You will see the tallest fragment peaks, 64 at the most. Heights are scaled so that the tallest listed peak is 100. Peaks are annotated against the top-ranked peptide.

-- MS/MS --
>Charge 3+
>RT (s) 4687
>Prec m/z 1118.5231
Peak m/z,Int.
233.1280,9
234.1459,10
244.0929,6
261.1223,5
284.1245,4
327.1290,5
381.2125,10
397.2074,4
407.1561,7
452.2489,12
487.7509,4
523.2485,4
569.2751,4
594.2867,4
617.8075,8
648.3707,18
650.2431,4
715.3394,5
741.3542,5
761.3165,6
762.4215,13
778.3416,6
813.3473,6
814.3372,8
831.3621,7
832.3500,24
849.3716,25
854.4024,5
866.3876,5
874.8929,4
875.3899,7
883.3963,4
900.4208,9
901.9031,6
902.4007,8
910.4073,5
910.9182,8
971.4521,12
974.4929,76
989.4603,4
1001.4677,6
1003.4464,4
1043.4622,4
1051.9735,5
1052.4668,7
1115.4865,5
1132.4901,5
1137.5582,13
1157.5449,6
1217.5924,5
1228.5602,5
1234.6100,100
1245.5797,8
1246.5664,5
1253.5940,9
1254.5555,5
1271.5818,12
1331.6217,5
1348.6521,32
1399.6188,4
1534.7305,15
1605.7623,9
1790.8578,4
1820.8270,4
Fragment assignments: 234.1459 y2, 381.2125 y3, 452.2489 y4, 648.3707 y6, 762.4215 y7, 974.4929 y9, 487.7509 y9²⁺, 1137.5582 y10, 1234.6100 y11, 617.8075 y11²⁺, 1348.6521 y12, 1534.7305 y13, 1605.7623 y14, 1790.8578 y16, 244.0929 b2, 407.1561 b3, 650.2431 b5, 778.3416 b6, 849.3716 b7, 1003.4464 b9, 1132.4901 b10, 1245.5797 b11, 874.8929 b16²⁺, 910.4073 b17²⁺, 1217.5924 y11-NH3, 1331.6217 y12-NH3, 761.3165 b6-NH3, 831.3621 b7-H2O, 832.3500 b7-NH3, 1399.6188 b13-NH3, 866.3876 b16-NH3²⁺, 901.9031 b17-NH3²⁺, 1051.9735 b19-NH3²⁺, 233.1280 int PY-CO, 261.1223 int PY, 284.1245 int PGE, 327.1290 int PDN, 397.2074 int PGEL, 523.2485 int PDNPV, 594.2867 int PDNPVA, 875.3899 b16²⁺ M+1, 902.4007 b17-NH3²⁺ M+1, 1052.4668 b19-NH3²⁺ M+1
Candidate: QDYENKAPGELGNFGQAWNPYPDNPVAFSK [very high, 99%]
Modified residues: none
Molecular formula: C152H213N39O48
Theoretical neutral mass: 3352.5425 Da
Share of listed intensity explained: 80%
Bonds covered: 20 of 29
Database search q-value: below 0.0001
Protein: Light harvesting complex protein (LHCP29, D7FPU8)
Residues: 138-167

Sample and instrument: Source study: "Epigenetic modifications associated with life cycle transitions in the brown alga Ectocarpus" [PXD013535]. The sample is from Ectocarpus siliculosus. Sample details: strain: Ec32; material: histones from isolated nuclei; extract: acid-extracted histones, SDS-PAGE gel band, protease digest. Peptides were produced with trypsin as the protease. The spectra come from Q Exactive HF-X, and fragmentation was by HCD.